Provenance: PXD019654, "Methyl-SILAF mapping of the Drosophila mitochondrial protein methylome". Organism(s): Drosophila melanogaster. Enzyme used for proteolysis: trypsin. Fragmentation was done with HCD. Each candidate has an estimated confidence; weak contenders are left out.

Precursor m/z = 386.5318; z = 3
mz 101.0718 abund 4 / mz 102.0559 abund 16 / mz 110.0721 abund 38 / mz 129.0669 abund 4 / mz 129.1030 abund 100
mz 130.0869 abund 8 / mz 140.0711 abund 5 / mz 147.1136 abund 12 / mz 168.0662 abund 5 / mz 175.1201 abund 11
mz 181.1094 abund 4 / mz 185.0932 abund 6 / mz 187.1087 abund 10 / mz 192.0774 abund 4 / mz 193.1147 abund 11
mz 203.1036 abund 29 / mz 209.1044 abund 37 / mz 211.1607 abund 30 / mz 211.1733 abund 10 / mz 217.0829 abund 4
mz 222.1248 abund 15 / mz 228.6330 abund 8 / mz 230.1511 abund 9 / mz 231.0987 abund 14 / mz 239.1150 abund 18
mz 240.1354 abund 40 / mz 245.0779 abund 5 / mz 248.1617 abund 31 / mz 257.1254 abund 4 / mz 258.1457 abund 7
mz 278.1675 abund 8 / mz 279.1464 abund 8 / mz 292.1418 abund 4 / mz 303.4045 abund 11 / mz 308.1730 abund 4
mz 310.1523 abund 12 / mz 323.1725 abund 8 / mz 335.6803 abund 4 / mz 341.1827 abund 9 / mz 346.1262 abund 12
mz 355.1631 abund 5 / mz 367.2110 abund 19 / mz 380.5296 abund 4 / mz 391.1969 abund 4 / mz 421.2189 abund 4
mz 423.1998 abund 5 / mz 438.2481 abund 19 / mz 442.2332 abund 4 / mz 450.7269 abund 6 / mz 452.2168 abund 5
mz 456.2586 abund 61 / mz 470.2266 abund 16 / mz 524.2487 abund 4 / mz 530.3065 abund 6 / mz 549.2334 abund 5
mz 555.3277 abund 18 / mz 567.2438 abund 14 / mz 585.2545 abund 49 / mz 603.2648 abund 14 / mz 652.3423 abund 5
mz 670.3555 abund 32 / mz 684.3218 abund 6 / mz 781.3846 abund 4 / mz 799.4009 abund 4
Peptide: EKTEDVAHTK (confidence 99%)
Elemental formula: C48H80N14O19
Calculated mass: 1156.5724 Da
Precursor mass error: +1.0 ppm
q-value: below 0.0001
Protein match: Isocitrate dehydrogenase (NAD(+)) 3 non-catalytic subunit gamma, isoform A (Idh3g, Q8MT18)
Order not fixed by the main ion series: E1-K2
Assigned peaks: a1 = 102.0559, H immonium = 110.0721, y1-H2O = 129.1030, y1-NH3 = 130.0869, y1 = 147.1136, internal AH-CO = 181.1094, y3^2+ = 193.1147, internal TE-CO = 203.1036, internal AH = 209.1044, internal ED-CO = 217.0829, y4^2+ = 228.6330, a2 = 230.1511, internal TE = 231.0987, internal HT = 239.1150, b2-H2O = 240.1354, internal ED = 245.0779, y2 = 248.1617, b2 = 258.1457, y5^2+ = 278.1675, internal AHT-H2O = 292.1418, internal VAH = 308.1730, internal AHT = 310.1523, y6^2+ = 335.6803, b3-H2O = 341.1827, internal TED = 346.1262, y3-H2O = 367.2110, prec-H2O^3+ = 380.5296, y7-H2O^2+ = 391.1969, internal DVAH = 423.1998, y4-H2O = 438.2481, y8^2+ = 450.7269, y4 = 456.2586, b4-H2O = 470.2266, y5 = 555.3277, b5-H2O = 585.2545, b5 = 603.2648, y6-H2O = 652.3423, y6 = 670.3555, b6-H2O = 684.3218, y7-H2O = 781.3846, y7 = 799.4009